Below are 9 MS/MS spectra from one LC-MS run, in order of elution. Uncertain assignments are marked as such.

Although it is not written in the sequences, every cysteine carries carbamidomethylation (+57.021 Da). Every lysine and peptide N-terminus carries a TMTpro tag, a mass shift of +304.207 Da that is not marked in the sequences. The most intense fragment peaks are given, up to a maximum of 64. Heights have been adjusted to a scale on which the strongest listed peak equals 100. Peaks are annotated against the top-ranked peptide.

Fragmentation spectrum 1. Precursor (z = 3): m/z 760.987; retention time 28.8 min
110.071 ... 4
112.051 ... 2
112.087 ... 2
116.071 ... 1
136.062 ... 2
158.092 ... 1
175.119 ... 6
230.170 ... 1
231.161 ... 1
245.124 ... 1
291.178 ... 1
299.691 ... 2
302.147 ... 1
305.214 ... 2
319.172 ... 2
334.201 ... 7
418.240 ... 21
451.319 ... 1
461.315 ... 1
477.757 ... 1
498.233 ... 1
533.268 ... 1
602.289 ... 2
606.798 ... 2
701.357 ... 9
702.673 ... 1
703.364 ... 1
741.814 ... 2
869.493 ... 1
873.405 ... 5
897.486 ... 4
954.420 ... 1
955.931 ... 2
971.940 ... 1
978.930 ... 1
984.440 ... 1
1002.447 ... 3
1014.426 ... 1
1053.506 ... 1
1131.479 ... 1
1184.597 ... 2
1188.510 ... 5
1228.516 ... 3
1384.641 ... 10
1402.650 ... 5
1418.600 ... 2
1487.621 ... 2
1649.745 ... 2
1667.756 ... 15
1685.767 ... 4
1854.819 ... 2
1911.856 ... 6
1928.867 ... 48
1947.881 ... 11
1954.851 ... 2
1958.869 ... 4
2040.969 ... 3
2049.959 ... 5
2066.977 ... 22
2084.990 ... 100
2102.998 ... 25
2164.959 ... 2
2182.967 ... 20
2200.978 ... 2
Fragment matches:
* 175.119 = y1
* 319.172 = y3
* 418.240 = y4
* 533.268 = y5
* 461.315 = b1
* 231.161 = b1^2+
* 299.691 = b2^2+
* 498.233 = b5^2+
* 741.814 = b10^2+
* 158.092 = y1-NH3
* 245.124 = y2-NH3
* 302.147 = y3-NH3
* 602.289 = y6-H3PO4
* 701.357 = y7-H3PO4
* 873.405 = y9-H3PO4
* 1002.447 = y10-H3PO4
* 1188.510 = y12-H3PO4
* 1418.600 = y14-H3PO4
* 291.178 = b2-NH3^2+
* 334.201 = b3-H3PO4^2+
* 897.486 = b5-H3PO4
* 477.757 = b6-H3PO4^2+
* 606.798 = b8-H3PO4^2+
* 1384.641 = b10-H3PO4
* 110.071 = immonium H
* 112.087 = immonium R-NH3
* 305.214 = whole tag
Peptide: RHS(+79.97)TEGEEGDVS(+79.97)DVGSR
Chance of being right: 99%
PTMs: phosphorylation on S3 and phosphorylation on S12
Explained intensity: 24%
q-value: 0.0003
Protein: F-box protein 41 (Fbxo41, A0A0G2K9A9)
Residues the ladder does not order: S3-E5, G6-D10, V11-S12, G15-S16

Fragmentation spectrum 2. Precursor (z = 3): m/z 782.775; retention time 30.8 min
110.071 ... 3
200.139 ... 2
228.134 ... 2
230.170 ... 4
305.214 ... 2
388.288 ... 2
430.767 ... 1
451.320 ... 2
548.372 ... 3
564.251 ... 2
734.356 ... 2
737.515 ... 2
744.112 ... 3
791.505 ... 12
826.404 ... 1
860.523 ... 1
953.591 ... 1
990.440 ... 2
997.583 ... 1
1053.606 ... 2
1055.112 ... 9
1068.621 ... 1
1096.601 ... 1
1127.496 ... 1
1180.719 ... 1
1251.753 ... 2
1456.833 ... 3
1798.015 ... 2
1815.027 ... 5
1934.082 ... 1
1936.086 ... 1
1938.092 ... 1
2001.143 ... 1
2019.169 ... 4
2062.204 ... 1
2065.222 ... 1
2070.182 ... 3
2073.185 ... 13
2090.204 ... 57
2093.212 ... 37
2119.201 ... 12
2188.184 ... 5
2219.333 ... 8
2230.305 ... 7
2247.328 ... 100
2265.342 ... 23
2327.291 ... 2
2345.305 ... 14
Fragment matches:
* 451.320 = y1
* 791.505 = y4
* 737.515 = b1
* 953.591 = b3
* 1180.719 = b5
* 1251.753 = b6
* 860.523 = y5-H3PO4
* 430.767 = y5-H3PO4^2+
* 997.583 = y6-H3PO4
* 1068.621 = y7-H3PO4
* 1798.015 = b11-H3PO4
* 110.071 = immonium H
* 305.214 = whole tag
Peptide: KSEVQAHS(+79.97)PSRK
Chance of being right: 90%
PTMs: phosphorylation on S8
Explained intensity: 9%
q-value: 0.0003
Protein: Microtubule-associated protein (Map2, A0A8I6GHK9)
Residues the ladder does not order: S2-E3, V4-Q5, H7-S8, P9-R11

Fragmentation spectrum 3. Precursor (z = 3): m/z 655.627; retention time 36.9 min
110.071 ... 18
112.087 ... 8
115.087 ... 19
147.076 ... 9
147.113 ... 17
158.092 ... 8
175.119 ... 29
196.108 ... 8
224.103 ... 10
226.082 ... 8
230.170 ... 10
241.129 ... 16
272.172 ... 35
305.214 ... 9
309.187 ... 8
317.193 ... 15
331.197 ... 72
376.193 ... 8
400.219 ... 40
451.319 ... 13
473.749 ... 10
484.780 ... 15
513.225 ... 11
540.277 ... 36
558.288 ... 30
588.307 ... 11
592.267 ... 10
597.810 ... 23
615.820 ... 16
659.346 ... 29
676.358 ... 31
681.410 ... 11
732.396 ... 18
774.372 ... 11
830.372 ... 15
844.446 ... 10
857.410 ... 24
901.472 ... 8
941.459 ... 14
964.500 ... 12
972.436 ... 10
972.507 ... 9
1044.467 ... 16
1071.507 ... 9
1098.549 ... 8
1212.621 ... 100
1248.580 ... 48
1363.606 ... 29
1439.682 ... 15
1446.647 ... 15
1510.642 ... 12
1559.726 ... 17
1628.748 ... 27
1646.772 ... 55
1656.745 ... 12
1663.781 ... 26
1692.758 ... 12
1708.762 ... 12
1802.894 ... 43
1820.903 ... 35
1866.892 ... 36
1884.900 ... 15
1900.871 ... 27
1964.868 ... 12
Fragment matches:
* 175.119 = y1
* 317.193 = y3
* 588.307 = y6
* 659.346 = y7
* 774.372 = y8
* 830.372 = b4
* 1044.467 = b6
* 158.092 = y1-NH3
* 857.410 = y9-CH4SO
* 972.436 = y10-CH4SO
* 1071.507 = y11-CH4SO
* 309.187 = b3-H3PO4^2+
* 732.396 = b4-H3PO4
* 473.749 = b6-H3PO4^2+
* 1964.868 = precursor
* 112.087 = immonium R-NH3
* 305.214 = whole tag
Peptide: SRS(+79.97)DVDM(+15.99)DAAAEAAR
Chance of being right: 55%
Also possible: S(+79.97)RSDVDM(+15.99)DAAAEAAR (prob. 30%)
Positional isomers that this scan does not fully resolve.
Protein: Rho guanine nucleotide exchange factor 11 (Arhgef11, F1LQS9)

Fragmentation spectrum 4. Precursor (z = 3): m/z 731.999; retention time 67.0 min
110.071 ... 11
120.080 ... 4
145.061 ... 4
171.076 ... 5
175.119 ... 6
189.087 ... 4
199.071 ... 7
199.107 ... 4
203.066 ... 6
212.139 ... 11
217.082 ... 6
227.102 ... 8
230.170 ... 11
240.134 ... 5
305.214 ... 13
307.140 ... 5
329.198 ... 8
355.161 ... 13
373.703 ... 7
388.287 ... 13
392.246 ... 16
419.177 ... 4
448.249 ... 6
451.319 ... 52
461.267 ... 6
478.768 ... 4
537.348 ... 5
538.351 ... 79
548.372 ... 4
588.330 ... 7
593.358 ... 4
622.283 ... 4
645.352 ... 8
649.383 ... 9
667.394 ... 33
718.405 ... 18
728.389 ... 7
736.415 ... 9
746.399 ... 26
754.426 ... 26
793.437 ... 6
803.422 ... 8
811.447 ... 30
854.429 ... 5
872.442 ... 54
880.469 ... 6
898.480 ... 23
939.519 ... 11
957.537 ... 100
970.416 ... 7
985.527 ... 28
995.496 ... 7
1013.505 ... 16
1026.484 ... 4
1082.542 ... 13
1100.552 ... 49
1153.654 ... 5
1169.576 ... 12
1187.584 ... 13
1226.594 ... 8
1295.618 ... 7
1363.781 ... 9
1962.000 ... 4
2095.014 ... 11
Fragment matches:
* 451.319 = y1
* 538.351 = y2
* 667.394 = y3
* 754.426 = y4
* 811.447 = y5
* 898.480 = y6
* 1013.505 = y7
* 392.246 = b1
* 649.383 = y3-H2O
* 736.415 = y4-H2O
* 793.437 = y5-H2O
* 880.469 = y6-H2O
* 995.496 = y7-H2O
* 461.267 = b2-H3PO4
* 645.352 = b4-H3PO4
* 746.399 = b5-H3PO4
* 803.422 = b6-H3PO4
* 970.416 = b7-H3PO4
* 145.061 = int. SG
* 171.076 = int. ST-H2O
* 189.087 = int. ST
* 199.071 = int. SE-H2O
* 203.066 = int. DS
* 217.082 = int. SE
* 305.214 = whole tag
Peptide: SS(+79.97)PSTGS(+79.97)LDSGSESK
Chance of being right: 75%
Also possible: SSPS(+79.97)TGS(+79.97)LDSGSESK (prob. 20%)
Positional isomers that this scan does not fully resolve.
Protein: Arf-GAP with coiled-coil, ANK repeat and PH domain-containing protein 2 (Acap2, Q5FVC7)

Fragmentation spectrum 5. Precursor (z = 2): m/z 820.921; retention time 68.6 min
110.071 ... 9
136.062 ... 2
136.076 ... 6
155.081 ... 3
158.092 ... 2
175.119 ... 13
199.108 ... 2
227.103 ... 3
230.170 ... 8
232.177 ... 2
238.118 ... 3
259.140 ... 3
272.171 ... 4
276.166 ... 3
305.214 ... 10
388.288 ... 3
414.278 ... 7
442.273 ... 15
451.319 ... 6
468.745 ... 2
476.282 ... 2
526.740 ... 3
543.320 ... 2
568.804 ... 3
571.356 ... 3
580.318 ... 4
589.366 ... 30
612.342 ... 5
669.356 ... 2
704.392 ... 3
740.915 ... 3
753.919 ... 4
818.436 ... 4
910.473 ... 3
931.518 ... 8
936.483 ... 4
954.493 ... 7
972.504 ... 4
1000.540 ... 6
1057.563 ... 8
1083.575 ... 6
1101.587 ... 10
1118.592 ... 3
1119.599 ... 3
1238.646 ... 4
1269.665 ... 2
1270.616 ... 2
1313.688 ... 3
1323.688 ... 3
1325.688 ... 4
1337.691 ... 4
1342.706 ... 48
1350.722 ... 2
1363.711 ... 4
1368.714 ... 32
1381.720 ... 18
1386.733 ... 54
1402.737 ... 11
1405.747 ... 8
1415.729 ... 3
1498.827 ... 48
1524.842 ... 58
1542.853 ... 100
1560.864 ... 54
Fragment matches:
* 175.119 = y1
* 276.166 = y2
* 476.282 = y4
* 589.366 = y5
* 704.392 = y6
* 818.436 = y7
* 931.518 = y8
* 442.273 = b1
* 543.320 = b2
* 526.740 = b6^2+
* 158.092 = y1-NH3
* 259.140 = y2-NH3
* 571.356 = y5-H2O
* 1000.540 = y9-H3PO4
* 1101.587 = y10-H3PO4
* 612.342 = b3-H3PO4
* 954.493 = b6-H3PO4
* 414.278 = a1
* 110.071 = immonium H
* 305.214 = whole tag
Peptide: HTS(+79.97)LNDLSLTR
Chance of being right: 99%
PTMs: phosphorylation on S3
Explained intensity: 21%
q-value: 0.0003
Protein: Janus kinase and microtubule-interacting protein 1 (Jakmip1, Q3SWS9)
Residues the ladder does not order: S8-L9

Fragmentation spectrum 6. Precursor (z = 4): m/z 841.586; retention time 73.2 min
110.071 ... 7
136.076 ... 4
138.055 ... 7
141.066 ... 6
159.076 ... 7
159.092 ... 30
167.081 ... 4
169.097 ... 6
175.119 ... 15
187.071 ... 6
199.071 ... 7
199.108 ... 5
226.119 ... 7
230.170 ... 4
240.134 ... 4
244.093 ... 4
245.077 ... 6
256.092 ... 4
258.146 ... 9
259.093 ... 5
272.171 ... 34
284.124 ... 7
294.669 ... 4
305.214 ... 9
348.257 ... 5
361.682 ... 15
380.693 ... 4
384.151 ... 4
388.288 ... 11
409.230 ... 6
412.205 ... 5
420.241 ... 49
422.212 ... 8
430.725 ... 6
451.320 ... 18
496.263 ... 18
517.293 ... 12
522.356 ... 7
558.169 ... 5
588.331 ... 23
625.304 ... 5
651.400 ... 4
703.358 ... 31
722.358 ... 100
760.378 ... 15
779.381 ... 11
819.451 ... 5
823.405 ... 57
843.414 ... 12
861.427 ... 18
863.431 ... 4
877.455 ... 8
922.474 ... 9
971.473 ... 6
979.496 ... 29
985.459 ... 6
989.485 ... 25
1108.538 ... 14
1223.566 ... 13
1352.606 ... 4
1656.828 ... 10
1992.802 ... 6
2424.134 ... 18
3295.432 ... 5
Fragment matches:
* 175.119 = y1
* 272.171 = y2
* 409.230 = y3
* 496.263 = y4
* 625.304 = y5
* 722.358 = y6
* 361.682 = y6^2+
* 823.405 = y7
* 412.205 = y7^2+
* 922.474 = y8
* 979.496 = y9
* 1108.538 = y10
* 1223.566 = y11
* 1352.606 = y12
* 420.241 = b1
* 517.293 = b2
* 588.331 = b3
* 703.358 = b4
* 760.378 = b5
* 861.427 = b6
* 989.485 = b7
* 843.414 = b6-H2O
* 971.473 = b7-H2O
* 141.066 = int. GT-H2O
* 159.076 = int. GT
* 169.097 = int. PA
* 187.071 = int. AD
* 199.108 = int. TP
* 240.134 = int. GVT-H2O
* 244.093 = int. ADG
* 245.077 = int. ED
* 258.146 = int. GVT
* 259.093 = int. EE
* 284.124 = int. PAD
* 110.071 = immonium H
* 159.092 = immonium W
* 305.214 = whole tag
Peptide: DPADGTQWS(+79.97)EEDT(+79.97)DEDEGVTPESHPR
Chance of being right: 98%
PTMs: phosphorylation on S9 and phosphorylation on T13
Explained intensity: 77%
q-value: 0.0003
Residues the ladder does not order: W8-D14

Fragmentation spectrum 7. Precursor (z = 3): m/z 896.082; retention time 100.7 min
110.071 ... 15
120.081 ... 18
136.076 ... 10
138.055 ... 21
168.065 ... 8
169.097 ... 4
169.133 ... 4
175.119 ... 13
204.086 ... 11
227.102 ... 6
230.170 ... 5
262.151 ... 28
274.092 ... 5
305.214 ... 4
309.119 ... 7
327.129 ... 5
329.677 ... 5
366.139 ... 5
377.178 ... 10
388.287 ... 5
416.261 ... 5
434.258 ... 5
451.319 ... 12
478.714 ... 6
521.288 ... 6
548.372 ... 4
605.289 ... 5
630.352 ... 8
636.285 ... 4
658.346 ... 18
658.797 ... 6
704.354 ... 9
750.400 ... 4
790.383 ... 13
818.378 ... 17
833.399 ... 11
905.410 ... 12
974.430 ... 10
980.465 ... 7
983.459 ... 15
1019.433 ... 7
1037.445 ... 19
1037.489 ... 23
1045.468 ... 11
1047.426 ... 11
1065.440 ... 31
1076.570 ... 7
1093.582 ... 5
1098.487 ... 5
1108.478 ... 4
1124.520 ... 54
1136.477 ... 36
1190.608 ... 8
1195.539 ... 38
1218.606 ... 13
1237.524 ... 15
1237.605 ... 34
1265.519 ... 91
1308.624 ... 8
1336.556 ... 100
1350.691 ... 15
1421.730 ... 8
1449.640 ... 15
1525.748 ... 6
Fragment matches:
* 175.119 = y1
* 262.151 = y2
* 377.178 = y3
* 605.289 = y5
* 704.354 = y6
* 833.399 = y7
* 980.465 = y8
* 1037.489 = y9
* 1124.520 = y10
* 1237.605 = y11
* 1350.691 = y12
* 1421.730 = y13
* 434.258 = b1
* 521.288 = b2
* 658.346 = b3
* 329.677 = b3^2+
* 818.378 = b4
* 905.410 = b5
* 1065.440 = b6
* 1136.477 = b7
* 1265.519 = b8
* 1336.556 = b9
* 1449.640 = b10
* 1047.426 = b6-H2O
* 630.352 = a3
* 790.383 = a4
* 1037.445 = a6
* 1108.478 = a7
* 1237.524 = a8
* 110.071 = immonium H
* 120.081 = immonium F
* 305.214 = whole tag
Peptide: ESHCSCAEALLSGFEVIDDSR
Chance of being right: 99%
PTMs: only the fixed ones
Explained intensity: 71%
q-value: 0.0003
Protein: Adenylate cyclase type 9 (Adcy9, M0R5U4)
Residues the ladder does not order: I17-D18

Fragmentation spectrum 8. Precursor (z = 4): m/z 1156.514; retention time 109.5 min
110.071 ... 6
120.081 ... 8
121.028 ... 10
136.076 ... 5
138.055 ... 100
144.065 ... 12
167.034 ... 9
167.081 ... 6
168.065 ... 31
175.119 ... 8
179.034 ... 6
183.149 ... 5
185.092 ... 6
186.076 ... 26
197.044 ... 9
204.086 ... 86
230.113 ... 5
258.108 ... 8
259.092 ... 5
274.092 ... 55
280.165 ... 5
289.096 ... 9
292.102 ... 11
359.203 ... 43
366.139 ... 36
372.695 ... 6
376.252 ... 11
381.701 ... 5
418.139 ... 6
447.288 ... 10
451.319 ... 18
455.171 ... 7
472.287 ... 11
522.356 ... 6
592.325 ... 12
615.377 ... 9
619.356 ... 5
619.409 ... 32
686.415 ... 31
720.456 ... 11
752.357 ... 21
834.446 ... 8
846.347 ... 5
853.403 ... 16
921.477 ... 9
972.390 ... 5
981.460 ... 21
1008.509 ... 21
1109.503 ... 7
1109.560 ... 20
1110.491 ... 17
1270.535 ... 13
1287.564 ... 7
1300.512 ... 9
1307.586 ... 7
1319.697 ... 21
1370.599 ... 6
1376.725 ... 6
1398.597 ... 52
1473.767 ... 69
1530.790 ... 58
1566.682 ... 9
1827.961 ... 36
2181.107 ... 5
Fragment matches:
* 175.119 = y1
* 359.203 = y3
* 472.287 = y4
* 619.356 = y5
* 834.446 = y7
* 921.477 = y8
* 1008.509 = y9
* 1109.560 = y10
* 1319.697 = y12
* 1376.725 = y13
* 1473.767 = y14
* 1530.790 = y15
* 1827.961 = y18
* 376.252 = b1
* 592.325 = b3
* 752.357 = b4
* 853.403 = b5
* 981.460 = b6
* 1270.535 = b8
* 1398.597 = b9
* 1566.682 = b11
* 1370.599 = a9
* 167.081 = int. PS-H2O
* 185.092 = int. PS
* 230.113 = int. TQ
* 258.108 = int. QE
* 289.096 = int. CQ
* 418.139 = int. QEC
* 120.081 = immonium F
Peptide: ASECTQECQPACGS(+79.97)PSLMCQEPSLGPGPLTSSSQFLPSR
Chance of being right: 80%
Also possible: ASECTQECQPACGSPS(+79.97)LMCQEPSLGPGPLTSSSQFLPSR (prob. 15%)
Positional isomers that this scan does not fully resolve.
Protein: Islet cell autoantigen 1-like protein (Ica1l, Q6RUG5)

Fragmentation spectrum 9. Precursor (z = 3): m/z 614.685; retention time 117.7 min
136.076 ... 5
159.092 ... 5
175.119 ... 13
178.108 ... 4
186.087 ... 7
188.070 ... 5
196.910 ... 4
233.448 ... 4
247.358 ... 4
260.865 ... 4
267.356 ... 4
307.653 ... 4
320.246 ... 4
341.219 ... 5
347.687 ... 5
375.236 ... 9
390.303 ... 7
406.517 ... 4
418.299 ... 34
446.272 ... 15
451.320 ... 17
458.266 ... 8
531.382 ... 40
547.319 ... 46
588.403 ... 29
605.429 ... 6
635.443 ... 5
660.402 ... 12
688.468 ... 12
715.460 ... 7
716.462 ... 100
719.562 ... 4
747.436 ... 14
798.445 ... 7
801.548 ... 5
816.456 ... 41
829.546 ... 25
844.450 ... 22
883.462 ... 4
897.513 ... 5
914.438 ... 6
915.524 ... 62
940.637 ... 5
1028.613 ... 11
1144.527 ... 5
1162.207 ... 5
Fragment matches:
* 175.119 = y1
* 375.236 = y3
* 446.272 = y4
* 547.319 = y5
* 660.402 = y6
* 747.436 = y7
* 914.438 = y8
* 418.299 = b1
* 531.382 = b2
* 588.403 = b3
* 716.462 = b4
* 829.546 = b5
* 816.456 = y8-H3PO4
* 915.524 = y9-H3PO4
* 458.266 = y9-H3PO4^2+
* 1028.613 = y10-H3PO4
* 390.303 = a1
* 688.468 = a4
* 801.548 = a5
* 186.087 = int. GQ
* 341.219 = int. QIV
Peptide: LIGQIVS(+79.97)SITASLR
Chance of being right: 98%
PTMs: phosphorylation on S7
Explained intensity: 77%
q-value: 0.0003
Residues the ladder does not order: S12-L13

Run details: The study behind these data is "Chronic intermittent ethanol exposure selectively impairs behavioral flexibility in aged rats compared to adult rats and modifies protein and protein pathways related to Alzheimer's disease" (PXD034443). This sample is of Rattus norvegicus origin. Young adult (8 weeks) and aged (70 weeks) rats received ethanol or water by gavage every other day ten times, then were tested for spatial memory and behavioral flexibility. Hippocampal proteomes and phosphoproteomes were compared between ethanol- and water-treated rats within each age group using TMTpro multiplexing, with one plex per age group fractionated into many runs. Conditions of this sample: material: hippocampus; time: young adult (8 weeks old at start); extract: phosphopeptide enrichment; tmt mix: ethanol gavage and water gavage rats; fraction: 3. Proteolysis was carried out with trypsin. Measurements were performed with Q Exactive HF as the instrument.